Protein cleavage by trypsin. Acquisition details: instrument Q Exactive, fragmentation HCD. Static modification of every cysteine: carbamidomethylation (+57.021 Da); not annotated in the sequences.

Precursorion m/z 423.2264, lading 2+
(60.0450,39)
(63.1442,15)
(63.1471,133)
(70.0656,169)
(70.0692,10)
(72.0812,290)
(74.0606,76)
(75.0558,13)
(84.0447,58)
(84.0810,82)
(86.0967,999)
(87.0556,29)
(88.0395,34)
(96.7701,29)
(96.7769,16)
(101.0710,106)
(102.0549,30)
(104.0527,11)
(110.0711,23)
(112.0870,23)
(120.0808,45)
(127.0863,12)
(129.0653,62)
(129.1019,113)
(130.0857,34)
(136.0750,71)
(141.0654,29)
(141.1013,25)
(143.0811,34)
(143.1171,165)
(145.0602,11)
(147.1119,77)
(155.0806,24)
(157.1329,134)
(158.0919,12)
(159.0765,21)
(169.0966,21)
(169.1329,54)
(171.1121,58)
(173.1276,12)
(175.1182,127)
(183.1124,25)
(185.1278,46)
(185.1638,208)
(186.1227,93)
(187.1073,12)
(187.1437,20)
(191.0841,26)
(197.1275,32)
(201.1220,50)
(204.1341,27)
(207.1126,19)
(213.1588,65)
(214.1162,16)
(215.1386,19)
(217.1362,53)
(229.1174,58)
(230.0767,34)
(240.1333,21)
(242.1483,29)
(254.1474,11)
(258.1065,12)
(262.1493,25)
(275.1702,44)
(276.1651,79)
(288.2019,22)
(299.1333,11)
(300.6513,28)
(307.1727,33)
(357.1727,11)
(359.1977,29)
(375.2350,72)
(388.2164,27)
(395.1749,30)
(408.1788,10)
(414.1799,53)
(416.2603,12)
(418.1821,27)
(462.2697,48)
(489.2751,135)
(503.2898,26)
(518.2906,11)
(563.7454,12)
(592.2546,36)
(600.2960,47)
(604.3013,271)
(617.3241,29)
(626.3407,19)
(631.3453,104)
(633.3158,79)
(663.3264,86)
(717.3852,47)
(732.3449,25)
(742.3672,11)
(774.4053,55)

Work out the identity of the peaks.
175.12  y1 +R
262.15  y2 +S
489.28  y4 +QV
604.30  y5 +D
717.39  y6 +I
359.20  y6²⁺
242.15  b2 +QI
357.17  b3 +D
158.09  y1-NH3
101.07  a1
60.05  S immonium
72.08  V immonium
84.04  Q-NH3 immonium
86.10  L/I immonium
88.04  D immonium
112.09  R-NH3 immonium

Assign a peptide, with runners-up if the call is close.
QIDQVSR (firm)

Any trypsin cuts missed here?
Zero missed sites.

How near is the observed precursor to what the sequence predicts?
theoretical_mz=423.2274; error=-2.4 ppm.